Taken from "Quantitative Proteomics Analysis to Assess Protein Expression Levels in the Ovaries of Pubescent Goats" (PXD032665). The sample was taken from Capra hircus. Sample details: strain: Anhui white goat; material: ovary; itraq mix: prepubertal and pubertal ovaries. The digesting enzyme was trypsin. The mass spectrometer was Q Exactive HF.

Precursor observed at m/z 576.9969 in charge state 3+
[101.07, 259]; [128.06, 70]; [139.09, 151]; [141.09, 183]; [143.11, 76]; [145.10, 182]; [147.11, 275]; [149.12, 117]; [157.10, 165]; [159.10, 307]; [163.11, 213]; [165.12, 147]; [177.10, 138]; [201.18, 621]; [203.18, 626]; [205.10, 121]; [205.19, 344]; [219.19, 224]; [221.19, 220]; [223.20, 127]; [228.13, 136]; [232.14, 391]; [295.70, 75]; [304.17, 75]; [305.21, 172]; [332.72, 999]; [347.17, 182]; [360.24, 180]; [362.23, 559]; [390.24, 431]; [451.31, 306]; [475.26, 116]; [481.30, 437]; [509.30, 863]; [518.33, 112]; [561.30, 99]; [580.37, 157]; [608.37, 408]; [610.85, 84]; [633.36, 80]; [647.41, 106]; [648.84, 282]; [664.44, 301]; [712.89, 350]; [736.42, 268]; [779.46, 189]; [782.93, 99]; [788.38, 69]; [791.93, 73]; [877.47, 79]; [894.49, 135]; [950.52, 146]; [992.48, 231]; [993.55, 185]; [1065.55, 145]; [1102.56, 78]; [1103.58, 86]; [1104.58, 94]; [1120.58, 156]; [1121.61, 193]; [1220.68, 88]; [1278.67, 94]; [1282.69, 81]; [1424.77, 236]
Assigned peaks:
- y1 +K(itraq8), 451.31
- y3 +GR, 664.44
- y3++, 332.72
- y4 +D, 779.46
- y4++, 390.24
- y5 +D, 894.49
- y6 +V, 993.55
- y7 +Q, 1121.61
- y8 +V, 1220.68
- y8++, 610.85
- b1 +(itraq8)-G, 362.23
- b2 +F, 509.30
- b3 +V, 608.37
- b4 +Q, 736.42
- b6 +VD, 950.52
- b7 +D, 1065.55
- b9 +GR, 1278.67
- y2-NH3++, 295.70
- y3-NH3, 647.41
- y5-NH3, 877.47
- y7-NH3, 1104.58
- a2, 481.30
- a3, 580.37
- VQ internal, 228.13
- immonium Q, 101.07
- intact tag, 305.21
Matches:
1. (itraq8)-GFVQVDDGRK(itraq8) (99%)
Modified residues: an iTRAQ 8-plex tag on the N-terminus and an iTRAQ 8-plex tag on K10; Error: -5.3 ppm; Stretches of unproven order: G8-R9